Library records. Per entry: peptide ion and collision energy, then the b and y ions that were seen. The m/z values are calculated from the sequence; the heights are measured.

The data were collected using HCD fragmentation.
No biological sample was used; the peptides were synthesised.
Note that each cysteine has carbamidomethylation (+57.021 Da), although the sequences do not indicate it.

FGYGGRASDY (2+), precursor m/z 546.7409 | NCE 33
182.08 / 122 [y1];
205.10 / 233 [b2];
297.11 / 49 [y2];
368.16 / 14 [b3];
384.14 / 7 [y3];
425.18 / 9 [b4];
444.70 / 56 [y8++];
455.18 / 6 [y4];
456.20 / 14 [b9++];
611.28 / 14 [y5];
638.30 / 20 [b6];
668.30 / 150 [y6];
709.34 / 10 [b7];
725.32 / 1000 [y7];
796.37 / 35 [b8];
888.38 / 528 [y8];
911.40 / 124 [b9];
945.41 / 861 [y9]

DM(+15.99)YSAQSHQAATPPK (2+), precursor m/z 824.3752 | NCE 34
147.11 / 41 [y1];
244.17 / 282 [y2];
263.07 / 294 [b2];
341.22 / 1000 [y3];
425.23 / 6 [y8++];
426.13 / 76 [b3];
442.27 / 77 [y4];
468.75 / 5 [y9++];
513.16 / 34 [b4];
513.30 / 17 [y5];
532.71 / 5 [b9++];
532.78 / 8 [y10++];
568.23 / 7 [b10++];
584.20 / 13 [b5];
584.34 / 39 [y6];
603.75 / 3 [b11++];
611.81 / 43 [y12++];
654.27 / 7 [b12++];
693.34 / 57 [y13++];
702.80 / 4 [b13++];
712.26 / 9 [b6];
712.40 / 37 [y7];
766.86 / 15 [y14++];
799.29 / 7 [b7];
849.46 / 47 [y8];
936.49 / 66 [y9];
1206.48 / 28 [b11];
1222.62 / 40 [y12];
1307.53 / 37 [b12];
1385.68 / 9 [y13]

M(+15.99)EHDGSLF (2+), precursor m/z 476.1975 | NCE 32
166.09 / 1000 [y1];
277.09 / 6 [b2];
279.17 / 54 [y2];
293.60 / 9 [b5++];
337.12 / 26 [b6++];
414.14 / 82 [b3];
529.17 / 92 [b4];
586.19 / 99 [b5];
673.22 / 535 [b6];
675.31 / 6 [y6];
786.31 / 161 [b7]

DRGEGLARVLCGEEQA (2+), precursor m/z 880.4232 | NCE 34
218.11 / 68 [y2];
272.14 / 101 [b2];
347.16 / 27 [y3];
428.23 / 66 [b8++];
458.20 / 138 [b4];
477.76 / 12 [b9++];
515.22 / 32 [b5];
533.22 / 12 [y5];
534.30 / 33 [b10++];
614.32 / 36 [b11++];
628.30 / 39 [b6];
642.83 / 31 [b12++];
651.83 / 17 [y12++];
699.34 / 63 [b7];
707.35 / 172 [b13++];
716.35 / 14 [y13++];
771.87 / 238 [b14++];
806.33 / 22 [y7];
822.91 / 1000 [y15++];
835.90 / 118 [b15++];
855.44 / 12 [b8];
1061.50 / 25 [y9];
1132.54 / 20 [y10];
1302.65 / 67 [y12];
1488.71 / 34 [y14]

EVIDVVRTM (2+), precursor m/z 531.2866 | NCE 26
150.06 / 291 [y1];
229.12 / 612 [b2];
251.11 / 701 [y2];
342.20 / 63 [b3];
407.21 / 251 [y3];
417.23 / 157 [y7++];
457.23 / 103 [b4];
506.28 / 577 [y4];
605.34 / 427 [y5];
720.37 / 1000 [y6];
833.45 / 729 [y7]

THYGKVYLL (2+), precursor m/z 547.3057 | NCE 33
132.10 / 168 [y1];
239.11 / 1000 [b2];
245.19 / 193 [y2];
402.18 / 244 [b3];
425.22 / 147 [b7++];
481.76 / 112 [b8++];
496.78 / 154 [y8++];
587.29 / 115 [b5];
686.36 / 128 [b6];
692.43 / 88 [y6];
849.43 / 185 [b7];
855.50 / 214 [y7]

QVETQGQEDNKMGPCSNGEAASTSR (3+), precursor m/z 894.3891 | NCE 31
175.12 / 102 [y1];
228.13 / 398 [b2];
357.18 / 174 [b3];
450.23 / 263 [y4];
458.22 / 96 [b4];
521.27 / 243 [y5];
592.30 / 434 [y6];
618.77 / 237 [y12++];
647.28 / 128 [y13++];
776.85 / 204 [y15++];
778.37 / 444 [y8];
833.87 / 449 [y16++];
891.38 / 287 [y17++];
892.41 / 374 [y9];
955.90 / 153 [y18++];
979.44 / 352 [y10];
1019.93 / 251 [y19++];
1048.44 / 1000 [y20++];
1112.47 / 194 [y21++];
1163.00 / 427 [y22++];
1227.52 / 417 [y23++];
1236.53 / 330 [y12];
1293.55 / 673 [y13];
1424.59 / 250 [y14]

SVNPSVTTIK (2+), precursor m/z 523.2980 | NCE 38
147.11 / 490 [y1];
187.11 / 864 [b2];
260.20 / 307 [y2];
301.15 / 115 [b3];
361.24 / 357 [y3];
373.23 / 325 [y7++];
398.20 / 35 [b4];
462.29 / 616 [y4];
561.36 / 258 [y5];
648.39 / 401 [y6];
745.45 / 1000 [y7];
859.49 / 355 [y8]

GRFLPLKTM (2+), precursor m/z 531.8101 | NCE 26
150.06 / 82 [y1];
214.13 / 19 [b2];
251.11 / 611 [y2];
286.17 / 52 [b5++];
361.20 / 31 [b3];
379.20 / 148 [y3];
406.76 / 150 [b7++];
457.28 / 827 [b8++];
474.28 / 246 [b4];
571.34 / 46 [b5];
589.34 / 126 [y5];
684.42 / 934 [b6];
812.51 / 1000 [b7]

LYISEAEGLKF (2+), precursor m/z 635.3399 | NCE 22
166.09 / 114 [y1];
277.15 / 1000 [b2];
294.18 / 284 [y2];
390.24 / 186 [b3];
407.27 / 13 [y3];
464.29 / 79 [y4];
477.27 / 46 [b4];
497.27 / 145 [y9++];
552.80 / 63 [b10++];
578.80 / 46 [y10++];
593.33 / 67 [y5];
606.31 / 32 [b5];
664.37 / 119 [y6];
677.35 / 31 [b6];
793.41 / 108 [y7];
806.39 / 32 [b7];
863.41 / 67 [b8];
880.44 / 683 [y8];
976.50 / 184 [b9];
993.53 / 929 [y9];
1104.59 / 41 [b10];
1156.59 / 104 [y10]

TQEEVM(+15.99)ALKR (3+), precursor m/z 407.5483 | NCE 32
175.12 / 527 [y1];
208.65 / 34 [y3++];
230.11 / 387 [b2];
244.17 / 73 [y4++];
303.21 / 430 [y2];
317.69 / 328 [y5++];
359.16 / 48 [b3];
367.22 / 417 [y6++];
416.30 / 450 [y3];
431.74 / 152 [y7++];
487.34 / 1000 [y4];
488.20 / 46 [b4];
496.27 / 184 [y8++];
560.29 / 14 [y9++];
587.27 / 23 [b5];
634.37 / 456 [y5];
733.44 / 177 [y6];
862.48 / 50 [y7];
991.52 / 9 [y8]

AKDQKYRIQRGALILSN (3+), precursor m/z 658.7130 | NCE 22
133.06 / 432 [y1];
200.14 / 125 [b2];
220.09 / 584 [y2];
315.17 / 52 [b3];
333.18 / 106 [y3];
445.75 / 15 [b7++];
446.26 / 14 [y4];
571.32 / 14 [b5];
644.37 / 50 [b10++];
702.41 / 60 [y12++];
708.40 / 15 [b12++];
764.94 / 89 [b13++];
766.46 / 16 [y13++];
821.48 / 405 [b14++];
830.49 / 94 [y14++];
878.02 / 1000 [b15++];
888.00 / 348 [y15++];
921.54 / 517 [b16++]

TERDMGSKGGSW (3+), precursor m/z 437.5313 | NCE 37
205.10 / 578 [y1];
231.10 / 125 [b2];
251.62 / 222 [b4++];
292.13 / 246 [y2];
387.20 / 261 [b3];
481.72 / 79 [b9++];
502.23 / 1000 [b4];
510.23 / 111 [b10++];
534.27 / 209 [y5];
540.75 / 58 [y10++];
605.27 / 311 [y11++];
621.30 / 155 [y6];
633.27 / 233 [b5];
678.32 / 243 [y7];
690.29 / 447 [b6];
777.32 / 547 [b7];
905.41 / 106 [b8]

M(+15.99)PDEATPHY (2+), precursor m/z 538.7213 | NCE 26
182.08 / 55 [y1];
245.10 / 267 [b2];
319.14 / 281 [y2];
360.12 / 87 [b3];
416.19 / 1000 [y3];
416.68 / 69 [y7++];
448.18 / 758 [b8++];
465.20 / 361 [y8++];
489.16 / 150 [b4];
517.24 / 453 [y4];
560.20 / 113 [b5];
588.28 / 266 [y5];
661.25 / 169 [b6];
717.32 / 225 [y6];
758.30 / 66 [b7];
832.35 / 443 [y7];
895.36 / 27 [b8];
929.40 / 352 [y8]